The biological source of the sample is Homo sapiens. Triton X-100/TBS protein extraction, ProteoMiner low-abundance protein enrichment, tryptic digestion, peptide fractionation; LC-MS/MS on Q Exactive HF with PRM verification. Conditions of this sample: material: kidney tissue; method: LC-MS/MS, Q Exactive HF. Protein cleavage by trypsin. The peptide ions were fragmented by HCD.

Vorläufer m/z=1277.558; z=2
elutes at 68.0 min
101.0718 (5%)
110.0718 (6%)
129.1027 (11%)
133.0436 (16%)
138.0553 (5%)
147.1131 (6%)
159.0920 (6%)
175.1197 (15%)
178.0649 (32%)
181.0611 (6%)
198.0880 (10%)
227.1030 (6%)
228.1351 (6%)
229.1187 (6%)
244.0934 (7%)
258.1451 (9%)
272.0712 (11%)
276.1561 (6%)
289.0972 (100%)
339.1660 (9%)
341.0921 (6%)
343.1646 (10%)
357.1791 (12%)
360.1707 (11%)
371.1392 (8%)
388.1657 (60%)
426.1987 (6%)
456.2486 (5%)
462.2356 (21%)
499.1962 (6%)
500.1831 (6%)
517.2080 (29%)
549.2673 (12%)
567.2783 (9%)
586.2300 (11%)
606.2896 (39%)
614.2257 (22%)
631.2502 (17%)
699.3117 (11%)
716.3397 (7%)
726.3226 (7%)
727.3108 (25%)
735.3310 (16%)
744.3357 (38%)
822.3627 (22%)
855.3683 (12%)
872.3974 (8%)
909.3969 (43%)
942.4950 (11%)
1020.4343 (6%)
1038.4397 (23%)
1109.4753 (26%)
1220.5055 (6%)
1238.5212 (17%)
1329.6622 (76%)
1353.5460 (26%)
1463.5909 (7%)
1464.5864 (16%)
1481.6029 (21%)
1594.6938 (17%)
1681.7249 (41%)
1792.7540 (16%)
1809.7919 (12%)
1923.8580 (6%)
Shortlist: {"C[Carbamidomethyl]QVENLQSLQDEAESSEGSWEK isolated at M+1": "high"}
Mods: carbamidomethylation on C1; Theoretical neutral mass: 2552.0973 Da; Matched intensity: 80%; Protein match: Nesprin-2 (SYNE2, Q8WXH0); Species: Homo sapiens; Neutral mass: 2553.101 Da (M+1 peak); Order taken from the database: C1-Q2
Fragment assignments:
101.0718 (5%) imm(Q)
110.0718 (6%) unassigned
129.1027 (11%) y1-18
133.0436 (16%) a1
138.0553 (5%) unassigned
147.1131 (6%) y1
159.0920 (6%) imm(W)
175.1197 (15%) unassigned
178.0649 (32%) unassigned
181.0611 (6%) unassigned
198.0880 (10%) unassigned
227.1030 (6%) unassigned
228.1351 (6%) internal QV
229.1187 (6%) internal VE
244.0934 (7%) internal EN
258.1451 (9%) y2-18
272.0712 (11%) b2-17
276.1561 (6%) y2
289.0972 (100%) b2
339.1660 (9%) internal QVE-18
341.0921 (6%) unassigned
343.1646 (10%) internal VEN
357.1791 (12%) internal QVE
360.1707 (11%) a3
371.1392 (8%) b3-17
388.1657 (60%) b3
426.1987 (6%) unassigned
456.2486 (5%) internal VENL
462.2356 (21%) y3
499.1962 (6%) b4-18
500.1831 (6%) b4-17
517.2080 (29%) b4
549.2673 (12%) y4
567.2783 (9%) unassigned
586.2300 (11%) unassigned
606.2896 (39%) y5
614.2257 (22%) b5-17
631.2502 (17%) b5
699.3117 (11%) unassigned
716.3397 (7%) a6
726.3226 (7%) b6-18
727.3108 (25%) b6-17
735.3310 (16%) y6
744.3357 (38%) b6
822.3627 (22%) y7
855.3683 (12%) b7-17
872.3974 (8%) b7
909.3969 (43%) y8
942.4950 (11%) unassigned
1020.4343 (6%) y9-18
1038.4397 (23%) y9
1109.4753 (26%) y10
1220.5055 (6%) y11-18
1238.5212 (17%) y11
1329.6622 (76%) unassigned
1353.5460 (26%) y12
1463.5909 (7%) y13-18
1464.5864 (16%) y13-17
1481.6029 (21%) y13
1594.6938 (17%) y14
1681.7249 (41%) y15
1792.7540 (16%) y16-17
1809.7919 (12%) y16
1923.8580 (6%) unassigned